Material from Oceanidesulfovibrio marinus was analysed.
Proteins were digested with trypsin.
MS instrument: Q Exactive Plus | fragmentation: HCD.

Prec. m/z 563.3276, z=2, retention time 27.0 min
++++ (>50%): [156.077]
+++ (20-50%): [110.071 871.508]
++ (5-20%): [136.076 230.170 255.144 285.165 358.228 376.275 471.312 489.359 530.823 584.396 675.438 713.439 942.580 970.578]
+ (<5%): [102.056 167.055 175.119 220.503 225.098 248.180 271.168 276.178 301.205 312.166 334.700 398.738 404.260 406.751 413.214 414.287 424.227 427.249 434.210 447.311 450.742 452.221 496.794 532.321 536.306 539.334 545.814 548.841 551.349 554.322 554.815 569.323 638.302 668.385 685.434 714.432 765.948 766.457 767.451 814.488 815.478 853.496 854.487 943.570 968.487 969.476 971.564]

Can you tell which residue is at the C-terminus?
H, that is, histidine.

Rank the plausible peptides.
[+229.1629]-QLLETGVH
Match probability: 99%

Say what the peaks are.
156.077 is y1+ +H; 255.144 is y2+ +V; 312.166 is y3+ +G; 413.214 is y4+ +T; 358.228 is b1+ +[+229.1629]-Q; 471.312 is b2+ +L; 584.396 is b3+ +L; 713.439 is b4+ +E; 814.488 is b5+ +T; 871.508 is b6+ +G; 970.578 is b7+ +V; 853.496 is b6-H2O+; 854.487 is b6-NH3+; 942.580 is a7+; 554.322 is precursor-H2O++; 554.815 is precursor-NH3++; 102.056 is E immonium; 110.071 is H immonium; 230.170 is whole tag

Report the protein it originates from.
Small ribosomal subunit protein uS2 (rpsB, A0A6P1ZKW0), residues 8 to 15.

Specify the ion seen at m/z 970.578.
You are looking at b7+ at m/z 970.578, which corresponds to the first 7 residues (QLLETGV), charge 1+.

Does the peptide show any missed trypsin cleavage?
Missed cleavages: none.

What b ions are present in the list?
b1, b2, b3, b4, b5, b6 and b7.